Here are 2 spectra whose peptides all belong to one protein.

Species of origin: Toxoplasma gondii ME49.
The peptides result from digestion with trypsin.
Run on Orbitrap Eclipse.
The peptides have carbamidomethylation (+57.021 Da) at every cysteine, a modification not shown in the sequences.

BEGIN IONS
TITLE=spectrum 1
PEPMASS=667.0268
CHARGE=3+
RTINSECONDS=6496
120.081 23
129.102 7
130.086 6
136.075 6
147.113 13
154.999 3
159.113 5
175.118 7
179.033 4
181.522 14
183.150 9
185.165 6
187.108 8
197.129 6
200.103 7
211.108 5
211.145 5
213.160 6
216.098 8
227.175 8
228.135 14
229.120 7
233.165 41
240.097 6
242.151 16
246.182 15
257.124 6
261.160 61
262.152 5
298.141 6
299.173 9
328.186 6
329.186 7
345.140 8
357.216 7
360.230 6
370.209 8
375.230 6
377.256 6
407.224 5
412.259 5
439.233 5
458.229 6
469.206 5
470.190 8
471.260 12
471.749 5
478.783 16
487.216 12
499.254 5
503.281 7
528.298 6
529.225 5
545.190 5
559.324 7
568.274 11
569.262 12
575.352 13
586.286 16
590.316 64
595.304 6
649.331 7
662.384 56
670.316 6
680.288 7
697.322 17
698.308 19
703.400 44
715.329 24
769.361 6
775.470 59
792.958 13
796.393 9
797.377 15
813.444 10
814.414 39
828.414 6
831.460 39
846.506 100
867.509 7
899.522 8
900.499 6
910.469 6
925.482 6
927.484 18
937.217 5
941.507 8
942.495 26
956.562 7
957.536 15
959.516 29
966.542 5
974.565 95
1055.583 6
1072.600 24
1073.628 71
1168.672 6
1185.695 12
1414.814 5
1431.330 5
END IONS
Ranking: {"VSEGNVEVILQQISQEVK": "99%"}
Identified fragments: 129.102 y1-H2O | 130.086 y1-NH3 | 147.113 y1 | 159.113 a2 | 187.108 b2 | 246.182 y2 | 298.141 b3-H2O | 328.186 internal VEV | 345.140 internal SQE | 357.216 y3-H2O | 370.209 internal LQQ | 407.224 y7-H2O++ | 458.229 internal ISQE | 469.206 b5-H2O | 470.190 b5-NH3 | 471.260 y8-H2O++ | 471.749 y8-NH3++ | 487.216 b5 | 503.281 y4 | 528.298 y9-NH3++ | 568.274 b6-H2O | 569.262 b6-NH3 | 586.286 b6 | 590.316 y5 | 697.322 b7-H2O | 698.308 b7-NH3 | 703.400 y6 | 715.329 b7 | 796.393 b8-H2O | 797.377 b8-NH3 | 813.444 y7-H2O | 831.460 y7 | 927.484 b9 | 941.507 y8-H2O | 942.495 y8-NH3 | 959.516 y8 | 1055.583 y9-NH3 | 1072.600 y9 | 1168.672 y10-NH3 | 1185.695 y10

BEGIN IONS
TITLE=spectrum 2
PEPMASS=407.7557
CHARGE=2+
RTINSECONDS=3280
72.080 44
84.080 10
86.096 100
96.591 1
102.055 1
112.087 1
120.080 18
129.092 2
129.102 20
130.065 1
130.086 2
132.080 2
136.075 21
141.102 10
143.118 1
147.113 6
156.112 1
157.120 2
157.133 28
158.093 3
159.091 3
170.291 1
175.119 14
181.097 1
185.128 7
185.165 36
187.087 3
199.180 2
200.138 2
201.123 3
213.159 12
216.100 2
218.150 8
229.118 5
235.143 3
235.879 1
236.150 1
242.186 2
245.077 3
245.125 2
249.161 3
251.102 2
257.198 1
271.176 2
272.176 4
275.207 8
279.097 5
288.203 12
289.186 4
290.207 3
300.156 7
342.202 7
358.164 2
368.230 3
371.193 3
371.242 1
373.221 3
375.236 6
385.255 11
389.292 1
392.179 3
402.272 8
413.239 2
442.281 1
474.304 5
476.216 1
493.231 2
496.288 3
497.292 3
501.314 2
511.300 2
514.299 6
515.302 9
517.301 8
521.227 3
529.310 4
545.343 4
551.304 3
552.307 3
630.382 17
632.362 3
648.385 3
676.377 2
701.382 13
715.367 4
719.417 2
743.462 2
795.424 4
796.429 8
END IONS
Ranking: {"ALLDLAAK": "99%"}
Identified fragments: 84.080 imm. K-NH3 | 86.096 imm. L/I | 129.102 y1-H2O | 130.086 y1-NH3 | 147.113 y1 | 157.133 a2 | 185.128 b2 | 200.138 y2-H2O | 201.123 y2-NH3 | 218.150 y2 | 271.176 y3-H2O | 289.186 y3 | 300.156 internal DLA | 342.202 internal LLD | 371.193 internal DLAA | 402.272 y4 | 413.239 b4 | 517.301 y5 | 630.382 y6 | 743.462 y7

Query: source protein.
Uncharacterized protein (TGME49_235990, S8GE29).

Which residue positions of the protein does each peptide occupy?
VSEGNVEVILQQISQEVK (531-548), ALLDLAAK (916-923).

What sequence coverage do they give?
Of the 1244 residues in the protein, the peptides cover 26, or 2%.